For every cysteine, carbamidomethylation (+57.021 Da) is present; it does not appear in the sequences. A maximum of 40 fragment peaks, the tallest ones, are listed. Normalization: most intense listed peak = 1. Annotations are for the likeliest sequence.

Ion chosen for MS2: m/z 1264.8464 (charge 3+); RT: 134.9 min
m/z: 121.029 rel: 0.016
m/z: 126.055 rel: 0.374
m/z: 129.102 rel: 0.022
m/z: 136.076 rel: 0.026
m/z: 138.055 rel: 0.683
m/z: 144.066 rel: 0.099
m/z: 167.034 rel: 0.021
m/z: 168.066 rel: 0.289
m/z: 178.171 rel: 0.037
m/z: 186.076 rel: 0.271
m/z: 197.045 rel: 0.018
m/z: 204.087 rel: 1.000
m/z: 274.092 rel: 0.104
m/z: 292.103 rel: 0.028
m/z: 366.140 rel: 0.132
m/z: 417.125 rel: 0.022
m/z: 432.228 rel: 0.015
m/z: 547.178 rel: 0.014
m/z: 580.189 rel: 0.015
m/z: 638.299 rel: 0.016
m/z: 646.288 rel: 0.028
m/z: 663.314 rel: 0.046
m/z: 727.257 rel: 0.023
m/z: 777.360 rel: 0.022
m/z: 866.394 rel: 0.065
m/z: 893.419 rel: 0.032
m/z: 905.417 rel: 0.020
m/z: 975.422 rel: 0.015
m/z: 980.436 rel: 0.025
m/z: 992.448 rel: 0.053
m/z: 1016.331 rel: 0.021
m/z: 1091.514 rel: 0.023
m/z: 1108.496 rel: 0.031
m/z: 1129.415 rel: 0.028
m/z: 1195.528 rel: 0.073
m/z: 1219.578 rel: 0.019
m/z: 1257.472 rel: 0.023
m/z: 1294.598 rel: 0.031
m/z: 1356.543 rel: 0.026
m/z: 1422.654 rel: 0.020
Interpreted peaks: none
Match: unassigned
Neutral mass: 3791.517 Da

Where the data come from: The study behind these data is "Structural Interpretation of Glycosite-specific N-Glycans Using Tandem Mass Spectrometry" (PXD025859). Sample conditions: organism: Mus musculus; material: brain; treatment: untreated; extract: C18 desalting, MAX then HILIC glycopeptide enrichment. Proteins were digested with trypsin. Acquisition details: instrument Orbitrap Fusion Lumos, fragmentation HCD.